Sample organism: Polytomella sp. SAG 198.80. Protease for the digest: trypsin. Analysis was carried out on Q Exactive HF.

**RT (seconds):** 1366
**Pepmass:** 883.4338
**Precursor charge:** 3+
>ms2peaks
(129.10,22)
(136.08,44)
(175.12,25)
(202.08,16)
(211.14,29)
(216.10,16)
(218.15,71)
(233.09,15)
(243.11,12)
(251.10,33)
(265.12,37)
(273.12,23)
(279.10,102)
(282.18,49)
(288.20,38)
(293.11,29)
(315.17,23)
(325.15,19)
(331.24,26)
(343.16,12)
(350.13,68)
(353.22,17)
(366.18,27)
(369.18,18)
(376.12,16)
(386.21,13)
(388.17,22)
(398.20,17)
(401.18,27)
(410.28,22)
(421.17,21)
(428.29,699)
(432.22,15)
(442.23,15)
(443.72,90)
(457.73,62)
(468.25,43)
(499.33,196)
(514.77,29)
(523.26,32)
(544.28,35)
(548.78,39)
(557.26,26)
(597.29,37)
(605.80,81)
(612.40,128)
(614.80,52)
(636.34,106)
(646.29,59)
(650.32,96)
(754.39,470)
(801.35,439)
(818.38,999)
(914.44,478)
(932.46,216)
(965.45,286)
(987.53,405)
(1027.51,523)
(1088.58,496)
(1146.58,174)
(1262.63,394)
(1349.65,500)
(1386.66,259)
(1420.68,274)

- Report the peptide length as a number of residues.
  Peptide length = 24 residues.

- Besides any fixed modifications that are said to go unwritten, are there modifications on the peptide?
  Yes, the peptide carries propionamide on C14 and carbamidomethylation on C18.

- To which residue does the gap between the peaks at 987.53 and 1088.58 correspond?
  The separation is 101.05, consistent with threonine (T) at residue mass 101.05.

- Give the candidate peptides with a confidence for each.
  YDAAKDHIISNASC(+71.04)TTNC(+57.02)LAPLAK [90%]

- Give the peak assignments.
  y1-H2O (129.10), immonium Y (136.08), int SN (202.08), int PL (211.14), int TN (216.10), y2 (218.15), a2 (251.10), int SNA (273.12), b2 (279.10), int LAP (282.18), int AKD (315.17), y3 (331.24), b3 (350.13), int APLA (353.22), int DHI (366.18), int NC(+57.02)L (388.17), b7 2+ (401.18), y4-H2O (410.28), b4 (421.17), y4 (428.29), b8 2+ (457.73), y5 (499.33), b10-H2O 2+ (548.78), b11-H2O 2+ (605.80), y6 (612.40), b11 2+ (614.80), b6-H2O (646.29), b12 2+ (650.32), b7 (801.35), b8 (914.44), y9 (987.53), b9 (1027.51), y10 (1088.58), y11 (1262.63), y12 (1349.65), b13 (1386.66), y13 (1420.68)